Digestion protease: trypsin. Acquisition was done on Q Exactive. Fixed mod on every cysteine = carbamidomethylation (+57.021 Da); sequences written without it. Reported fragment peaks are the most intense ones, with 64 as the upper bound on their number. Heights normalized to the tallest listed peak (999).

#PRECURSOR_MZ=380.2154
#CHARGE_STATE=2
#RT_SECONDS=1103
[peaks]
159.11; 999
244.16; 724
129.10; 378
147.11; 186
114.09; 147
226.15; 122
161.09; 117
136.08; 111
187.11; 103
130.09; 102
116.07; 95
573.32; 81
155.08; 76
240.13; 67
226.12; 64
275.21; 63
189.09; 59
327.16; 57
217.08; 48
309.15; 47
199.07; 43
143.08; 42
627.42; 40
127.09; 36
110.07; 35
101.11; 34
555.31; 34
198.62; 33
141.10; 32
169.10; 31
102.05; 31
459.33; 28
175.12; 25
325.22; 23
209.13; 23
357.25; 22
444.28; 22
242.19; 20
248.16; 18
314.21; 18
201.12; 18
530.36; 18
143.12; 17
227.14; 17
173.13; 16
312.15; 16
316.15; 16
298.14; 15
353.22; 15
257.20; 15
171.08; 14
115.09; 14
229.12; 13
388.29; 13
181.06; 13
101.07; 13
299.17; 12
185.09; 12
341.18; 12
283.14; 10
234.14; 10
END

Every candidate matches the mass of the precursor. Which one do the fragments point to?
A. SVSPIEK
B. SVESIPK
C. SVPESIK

The answer is B. Matched ions (b and y): 3 for A, 7 for B and 3 for C.

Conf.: confident
Annotation:
101.11  imm. K
102.05  imm. E
129.10  y1-H2O
130.09  y1-NH3
147.11  y1
159.11  a2
169.10  b2-H2O
173.13  int SI-CO
187.11  b2
189.09  int ES-CO
199.07  int ES-H2O
201.12  int SI
217.08  int ES
226.15  y2-H2O
227.14  y2-NH3
229.12  int VE
244.16  y2
298.14  b3-H2O
316.15  b3
357.25  y3
444.28  y4
555.31  y5-H2O
573.32  y5